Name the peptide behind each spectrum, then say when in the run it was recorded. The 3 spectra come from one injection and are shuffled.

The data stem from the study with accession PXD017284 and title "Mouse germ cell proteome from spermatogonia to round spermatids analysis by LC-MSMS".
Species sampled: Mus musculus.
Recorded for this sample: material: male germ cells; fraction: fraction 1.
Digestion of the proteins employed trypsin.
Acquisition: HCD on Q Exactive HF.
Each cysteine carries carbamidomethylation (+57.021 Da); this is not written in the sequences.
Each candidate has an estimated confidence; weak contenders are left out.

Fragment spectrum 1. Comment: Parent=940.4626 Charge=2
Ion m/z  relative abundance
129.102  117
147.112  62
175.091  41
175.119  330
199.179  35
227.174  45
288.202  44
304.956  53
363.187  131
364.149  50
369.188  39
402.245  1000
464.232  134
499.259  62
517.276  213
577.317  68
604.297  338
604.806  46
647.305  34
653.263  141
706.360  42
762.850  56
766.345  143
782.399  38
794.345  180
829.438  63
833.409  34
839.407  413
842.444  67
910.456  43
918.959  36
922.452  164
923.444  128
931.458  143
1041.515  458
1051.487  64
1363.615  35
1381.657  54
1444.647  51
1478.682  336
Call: LLETTDRPDGHQN(deam)NLR
Probability: 0.99
Assigned peaks: 175.119 = y1 | 199.179 = a2 | 227.174 = b2 | 288.202 = y2 | 369.188 = internal-DRP | 402.245 = y3 | 499.259 = y4-18 | 517.276 = y4 | 604.297 = y10^2 | 762.850 = y13^2 | 829.438 = b7 | 839.407 = y7 | 931.458 = p-18^2 | 1041.515 = b9 | 1051.487 = y9 | 1478.682 = b13
Retention time: 25.0 min

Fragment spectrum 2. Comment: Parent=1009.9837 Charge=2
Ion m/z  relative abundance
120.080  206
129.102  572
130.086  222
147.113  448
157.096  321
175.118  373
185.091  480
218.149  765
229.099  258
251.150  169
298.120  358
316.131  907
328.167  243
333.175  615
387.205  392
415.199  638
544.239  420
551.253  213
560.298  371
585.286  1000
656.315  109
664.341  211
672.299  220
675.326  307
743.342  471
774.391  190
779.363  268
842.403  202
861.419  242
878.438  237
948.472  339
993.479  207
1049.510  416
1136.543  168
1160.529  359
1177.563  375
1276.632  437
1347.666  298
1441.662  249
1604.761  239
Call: SPMVEQAVQTSSVDNLN(deam)AK
Probability: 0.98
Assigned peaks: 129.102 = y1-18 | 130.086 = y1-17 | 147.113 = y1 | 157.096 = a2 | 185.091 = b2 | 218.149 = y2 | 229.099 = internal-PM | 298.120 = b3-18 | 316.131 = b3 | 328.167 = internal-PMV | 333.175 = y3 | 387.205 = a4 | 415.199 = b4 | 544.239 = b5 | 560.298 = y5 | 672.299 = b6 | 675.326 = y6 | 743.342 = b7 | 774.391 = y7 | 842.403 = b8 | 861.419 = y8 | 1049.510 = y10 | 1160.529 = y11-17 | 1177.563 = y11 | 1276.632 = y12 | 1347.666 = y13 | 1441.662 = b14-18 | 1604.761 = y15
Retention time: 50.2 min

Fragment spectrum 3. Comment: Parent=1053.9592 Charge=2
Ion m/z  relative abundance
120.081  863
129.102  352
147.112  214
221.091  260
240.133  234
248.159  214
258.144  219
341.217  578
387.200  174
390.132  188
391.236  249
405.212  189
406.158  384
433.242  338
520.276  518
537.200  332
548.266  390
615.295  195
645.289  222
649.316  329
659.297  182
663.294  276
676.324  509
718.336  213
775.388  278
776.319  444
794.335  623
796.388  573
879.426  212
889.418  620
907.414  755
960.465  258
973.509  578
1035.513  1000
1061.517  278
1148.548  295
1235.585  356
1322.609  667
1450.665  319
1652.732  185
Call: YGFSSDGASSSTANVQDANTK
Probability: 0.99
Assigned peaks: 120.081 = Imm-F | 129.102 = y1-18 | 147.112 = y1 | 221.091 = b2 | 248.159 = y2 | 433.242 = y4 | 548.266 = y5 | 659.297 = y6-17 | 676.324 = y6 | 775.388 = y7 | 960.465 = y9 | 1061.517 = y10 | 1148.548 = y11 | 1235.585 = y12 | 1322.609 = y13 | 1450.665 = y15 | 1652.732 = y17
Retention time: 35.4 min